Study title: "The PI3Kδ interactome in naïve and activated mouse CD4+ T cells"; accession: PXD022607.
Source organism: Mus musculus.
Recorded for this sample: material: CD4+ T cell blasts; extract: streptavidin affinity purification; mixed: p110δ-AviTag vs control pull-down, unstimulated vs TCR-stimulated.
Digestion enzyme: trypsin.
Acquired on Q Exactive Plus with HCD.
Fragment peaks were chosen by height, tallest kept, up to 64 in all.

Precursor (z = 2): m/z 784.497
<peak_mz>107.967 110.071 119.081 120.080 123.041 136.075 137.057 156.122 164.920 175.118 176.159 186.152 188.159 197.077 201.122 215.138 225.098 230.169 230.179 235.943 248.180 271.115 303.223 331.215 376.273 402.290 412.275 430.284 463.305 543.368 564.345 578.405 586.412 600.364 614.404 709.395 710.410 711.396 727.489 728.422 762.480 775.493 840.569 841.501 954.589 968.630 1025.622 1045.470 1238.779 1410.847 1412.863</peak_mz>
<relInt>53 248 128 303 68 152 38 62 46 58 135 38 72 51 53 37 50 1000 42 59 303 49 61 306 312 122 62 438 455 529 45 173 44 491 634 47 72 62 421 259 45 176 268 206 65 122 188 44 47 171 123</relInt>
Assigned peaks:
376.273: y1 +K(+229.16)
463.305: y2 +S
600.364: y3 +H
728.422: y4 +Q
841.501: y5 +I
954.589: y6 +L
1025.622: y7 +A
331.215: b1 +(+229.16)-T
430.284: b2 +V
543.368: b3 +L
614.404: b4 +A
727.489: b5 +L
840.569: b6 +I
968.630: b7 +Q
710.410: y4-H2O
711.396: y4-NH3
412.275: b2-H2O
303.223: a1
402.290: a2
586.412: a4
775.493: precursor-H2O++
225.098: int HS
110.071: immonium H
230.169: cleaved tag
Proposed sequence: (+229.16)-TVLALIQHSK(+229.16)
How sure: firm
Runners-up: none in contention
Elemental formula: C66[13C]8H128N16[15N]2O18
Calculated monoisotopic mass: 1566.9863 Da
Bond coverage: 9 of 9
Protein match: 2'-5'-oligoadenylate synthase 3 (Oas3, Q8VI93)
Residues: 252-261
Organism: Mus musculus
Measured neutral mass: 1566.979 Da
Residues the ladder does not order: none